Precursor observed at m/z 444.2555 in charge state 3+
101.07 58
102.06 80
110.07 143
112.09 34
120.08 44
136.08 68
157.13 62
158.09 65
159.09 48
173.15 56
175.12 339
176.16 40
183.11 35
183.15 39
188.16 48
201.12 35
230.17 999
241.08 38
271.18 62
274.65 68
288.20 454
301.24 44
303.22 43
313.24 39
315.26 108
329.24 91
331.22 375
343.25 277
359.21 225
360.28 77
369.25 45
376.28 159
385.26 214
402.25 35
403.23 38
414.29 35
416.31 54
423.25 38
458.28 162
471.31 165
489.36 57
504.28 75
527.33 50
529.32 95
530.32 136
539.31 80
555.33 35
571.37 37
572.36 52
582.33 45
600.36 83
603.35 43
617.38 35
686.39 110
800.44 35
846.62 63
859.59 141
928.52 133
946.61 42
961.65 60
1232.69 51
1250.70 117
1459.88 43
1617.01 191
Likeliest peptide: [+229.1629]-LQEQVTDLR
Chance of being right: 99%
Close rivals: none in contention
Elemental formula: C54[13C]4H100N15[15N]O19
Cleavages seen: 8 of 8
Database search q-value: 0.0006
From protein: Nucleoprotein TPR (TPR, P12270)
Residues: 700-708
Protein's organism: Homo sapiens
Measured neutral mass: 1329.745 Da
Ions assigned: 101.07 (imm Q) | 102.06 (imm E) | 112.09 (imm R-NH3) | 158.09 (y1-NH3) | 175.12 (y1) | 230.17 (whole tag) | 271.18 (y2-NH3) | 288.20 (y2) | 315.26 (a1) | 343.25 (b1) | 403.23 (y3) | 471.31 (b2) | 504.28 (y4) | 572.36 (a3) | 600.36 (b3) | 603.35 (y5)

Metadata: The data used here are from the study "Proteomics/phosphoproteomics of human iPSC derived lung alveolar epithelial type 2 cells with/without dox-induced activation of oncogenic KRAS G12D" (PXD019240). Taxonomy: Homo sapiens. Sample conditions: strain: iPSC line with NKX2-1 GFP and SFTPC tdTomato reporters; material: iPSC-derived alveolar epithelial type 2 cells; genotype: doxycycline-inducible KRAS G12D in AAVS1; extract: whole proteome; tmt mix: doxycycline vs vehicle. Proteolysis was carried out with trypsin. What were the spectra measured on? Q Exactive HF-X. The peak lists were processed by MaxQuant, which moves fragments of known charge to their 1+ m/z.